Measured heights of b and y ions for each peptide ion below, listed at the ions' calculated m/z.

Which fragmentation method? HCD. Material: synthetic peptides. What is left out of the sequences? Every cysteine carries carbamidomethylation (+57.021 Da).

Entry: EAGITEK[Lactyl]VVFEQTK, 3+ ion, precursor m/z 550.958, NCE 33
147.113	12	y1
201.087	4	b2
248.160	14	y2
258.108	13	b3
326.669	4	y5(2+)
371.193	5	b4
376.219	15	y3
401.203	4	b7(2+)
472.240	6	b5
505.262	30	y4
525.795	2	y8(2+)
601.283	6	b6
652.330	100	y5
751.398	86	y6
801.399	12	b7
850.467	35	y7
900.467	4	b8
1050.583	8	y8

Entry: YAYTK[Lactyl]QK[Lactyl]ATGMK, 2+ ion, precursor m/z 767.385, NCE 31
147.113	75	y1
235.108	92	b2
278.153	9	y2
335.175	44	y3
398.171	19	b3
436.222	59	y4
499.219	4	b4
507.260	44	y5
518.279	46	y8(2+)
568.803	11	y9(2+)
600.301	4	b9(2+)
650.334	21	y10(2+)
707.376	53	y6
827.393	2	b6
835.434	48	y7
1035.550	74	y8
1098.547	2	b8
1136.598	100	y9
1199.594	2	b9
1299.661	59	y10
1370.698	1	y11

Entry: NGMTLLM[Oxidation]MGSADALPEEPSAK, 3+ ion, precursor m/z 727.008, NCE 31
147.113	49	y1
172.072	23	b2
218.150	13	y2
303.112	4	b3
305.182	6	y3
379.190	52	y7(2+)
402.235	52	y4
404.160	21	b4
517.244	14	b5
531.277	32	y5
630.328	12	b6
660.320	16	y6
757.373	100	y7
777.363	6	b7
870.457	16	y8
908.404	3	b8
1056.521	6	y10
1123.495	2	b11
1127.558	8	y11
1238.521	3	b12
1271.611	1	y13
1309.558	1	b13

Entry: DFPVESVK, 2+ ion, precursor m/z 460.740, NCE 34
147.113	28	y1
246.181	11	y2
263.103	8	b2
329.692	67	y6(2+)
333.213	25	y3
360.155	1	b3
403.226	1	y7(2+)
462.256	45	y4
561.324	47	y5
658.377	100	y6
805.445	3	y7